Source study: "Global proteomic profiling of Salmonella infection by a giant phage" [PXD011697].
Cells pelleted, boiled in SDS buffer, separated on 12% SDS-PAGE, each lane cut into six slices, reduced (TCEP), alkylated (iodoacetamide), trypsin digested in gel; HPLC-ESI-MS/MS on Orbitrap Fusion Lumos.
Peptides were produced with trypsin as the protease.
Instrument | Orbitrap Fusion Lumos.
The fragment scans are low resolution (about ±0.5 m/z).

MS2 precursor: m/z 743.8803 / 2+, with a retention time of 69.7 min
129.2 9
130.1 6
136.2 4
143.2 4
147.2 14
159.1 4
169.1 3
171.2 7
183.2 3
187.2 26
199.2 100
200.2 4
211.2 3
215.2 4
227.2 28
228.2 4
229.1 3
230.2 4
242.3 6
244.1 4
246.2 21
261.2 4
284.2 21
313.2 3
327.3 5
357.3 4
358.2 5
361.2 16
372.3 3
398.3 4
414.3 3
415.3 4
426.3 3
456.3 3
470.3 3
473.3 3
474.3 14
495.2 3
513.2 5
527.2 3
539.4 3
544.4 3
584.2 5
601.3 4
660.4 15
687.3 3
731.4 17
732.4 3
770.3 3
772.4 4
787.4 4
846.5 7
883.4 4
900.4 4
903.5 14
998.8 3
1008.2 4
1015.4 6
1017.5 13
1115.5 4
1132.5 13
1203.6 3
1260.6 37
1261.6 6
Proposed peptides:
* IIGADNGDAWIDVK	50%
* IIGADNGDAWLDVK	50%
I/L variants: identical fragment masses.
Neutral mass: 1485.746 Da
Fragment ions under the best match: 129.2: y1-H2O | 147.2: y1 | 159.1: immonium W | 199.2: a2 | 227.2: b2 | 246.2: y2 | 284.2: b3 | 327.3: a4 | 361.2: y3 | 456.3: y4-H2O | 470.3: b5 | 474.3: y4 | 584.2: b6 | 660.4: y5 | 687.3: y13++ | 731.4: y6 | 732.4: y6 M+1 | 846.5: y7 | 903.5: y8 | 1017.5: y9 | 1115.5: y10-NH3 | 1132.5: y10 | 1203.6: y11 | 1260.6: y12 | 1261.6: y12 M+1